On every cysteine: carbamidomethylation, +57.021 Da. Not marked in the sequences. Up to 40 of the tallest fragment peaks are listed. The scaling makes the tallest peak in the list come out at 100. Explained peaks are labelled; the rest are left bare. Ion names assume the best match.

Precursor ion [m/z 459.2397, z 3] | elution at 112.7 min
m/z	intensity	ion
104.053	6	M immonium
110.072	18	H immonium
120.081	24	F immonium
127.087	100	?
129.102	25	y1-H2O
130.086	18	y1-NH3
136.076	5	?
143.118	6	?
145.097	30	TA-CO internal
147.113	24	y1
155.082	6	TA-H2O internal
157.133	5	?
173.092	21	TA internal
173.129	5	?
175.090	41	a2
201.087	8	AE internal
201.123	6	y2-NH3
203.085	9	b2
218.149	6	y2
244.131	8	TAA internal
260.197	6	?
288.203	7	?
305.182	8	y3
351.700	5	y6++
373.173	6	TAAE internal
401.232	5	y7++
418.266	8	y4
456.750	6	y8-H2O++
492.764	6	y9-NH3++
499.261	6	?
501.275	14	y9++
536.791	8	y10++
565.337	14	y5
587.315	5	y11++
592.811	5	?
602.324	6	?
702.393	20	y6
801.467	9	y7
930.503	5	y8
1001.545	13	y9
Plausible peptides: {"AMTAAEVHFLSAK": 0.99}
Mods: none; Formula: C61H98N16O18S; Error: +0.5 ppm; Matched intensity: 72%; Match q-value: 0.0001; Residues whose order the peaks leave open: A1-M2

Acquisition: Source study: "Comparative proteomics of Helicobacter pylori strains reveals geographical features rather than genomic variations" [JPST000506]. The sample: organism: Helicobacter pylori. The peptides come from proteins digested with trypsin.